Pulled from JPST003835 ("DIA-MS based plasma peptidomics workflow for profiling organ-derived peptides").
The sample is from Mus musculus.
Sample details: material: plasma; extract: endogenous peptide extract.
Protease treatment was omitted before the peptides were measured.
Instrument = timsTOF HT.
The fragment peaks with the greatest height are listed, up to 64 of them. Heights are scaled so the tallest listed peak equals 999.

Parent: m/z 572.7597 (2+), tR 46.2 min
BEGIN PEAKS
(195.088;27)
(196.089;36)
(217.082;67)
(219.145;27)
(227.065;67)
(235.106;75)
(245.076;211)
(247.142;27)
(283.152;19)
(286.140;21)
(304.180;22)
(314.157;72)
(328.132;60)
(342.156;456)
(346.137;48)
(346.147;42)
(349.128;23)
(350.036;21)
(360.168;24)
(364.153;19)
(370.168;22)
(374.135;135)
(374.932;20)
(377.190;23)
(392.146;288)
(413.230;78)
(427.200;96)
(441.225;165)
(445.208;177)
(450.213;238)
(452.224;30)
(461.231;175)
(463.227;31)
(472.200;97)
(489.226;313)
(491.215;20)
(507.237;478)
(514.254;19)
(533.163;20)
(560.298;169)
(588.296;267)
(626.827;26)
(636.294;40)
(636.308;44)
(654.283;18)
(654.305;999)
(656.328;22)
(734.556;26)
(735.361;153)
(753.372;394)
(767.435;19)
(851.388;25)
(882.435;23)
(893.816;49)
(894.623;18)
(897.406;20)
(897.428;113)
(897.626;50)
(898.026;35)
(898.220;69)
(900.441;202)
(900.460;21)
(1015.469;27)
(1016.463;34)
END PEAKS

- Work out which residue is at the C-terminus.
  Phenylalanine (F).

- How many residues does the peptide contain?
  Its length is 9 residues.

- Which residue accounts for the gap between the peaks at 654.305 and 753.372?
  The gap is 99.067, which matches valine (V), residue mass 99.068.

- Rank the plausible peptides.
  EDFVFGHFF
Probability correct: 0.99
Lower-ranked matches: n/a

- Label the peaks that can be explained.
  {"y3": 450.213, "y4": 507.237, "y5": 654.305, "y6": 753.372, "y6 2+": 377.190, "y7": 900.441, "y8": 1015.469, "b2": 245.076, "b3": 392.146, "b4": 491.215, "y4-H2O": 489.226, "b2-H2O": 227.065, "b3-H2O": 374.135, "a2": 217.082, "a3": 364.153, "int. GH": 195.088, "int. FGH": 342.156, "int. VFGH": 441.225}

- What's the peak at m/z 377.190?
  The ion y6 2+ accounts for m/z 377.190: the last 6 residues (VFGHFF), charge 2+.

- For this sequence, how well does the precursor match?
  The computed m/z is 572.7585; the error is therefore +2.0 ppm.

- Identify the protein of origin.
  Pre-B-cell leukemia transcription factor-interacting protein 1 (Pbxip1, Q3TVI8), residues 681 to 689.

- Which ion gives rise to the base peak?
  m/z 654.305: y5, the last 5 residues (FGHFF), charge 1+.